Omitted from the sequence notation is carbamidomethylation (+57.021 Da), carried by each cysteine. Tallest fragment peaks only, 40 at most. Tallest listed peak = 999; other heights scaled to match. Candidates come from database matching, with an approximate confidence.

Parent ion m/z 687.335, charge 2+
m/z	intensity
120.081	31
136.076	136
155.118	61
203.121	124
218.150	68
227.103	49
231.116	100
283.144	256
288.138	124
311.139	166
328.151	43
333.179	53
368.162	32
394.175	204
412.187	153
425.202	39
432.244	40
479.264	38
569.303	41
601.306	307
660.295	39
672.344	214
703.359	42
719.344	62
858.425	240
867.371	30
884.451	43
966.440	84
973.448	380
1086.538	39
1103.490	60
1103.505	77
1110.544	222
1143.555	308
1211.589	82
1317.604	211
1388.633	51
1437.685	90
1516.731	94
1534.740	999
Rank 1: VMGIDWAPNTNR
Conf.: 99%
Alternatives: none found
Modified residues: none
Molecular formula: C59H92N18O18S
Calculated monoisotopic mass: 1372.6558 Da
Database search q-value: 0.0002
Neutral mass: 1372.655 Da
Matched peaks: y8 at 973.448; y10 at 1143.555; y5 at 601.306; y7 at 858.425; y6 at 672.344; b3 at 288.138; a2 at 203.121; b2 at 231.116; y9 at 1086.538

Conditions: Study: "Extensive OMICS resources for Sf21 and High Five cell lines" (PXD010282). Species in the dataset: Spodoptera frugiperda and Trichoplusia ni. Experimental condition: strain: High Five; material: cells; extract: tryptic peptides, high pH reversed-phase prefractionated; method: MaxQuant Andromeda peak list, HCD FTMS. Protease used: trypsin. Where isotope peaks gave a fragment's charge, it was converted to its singly charged m/z.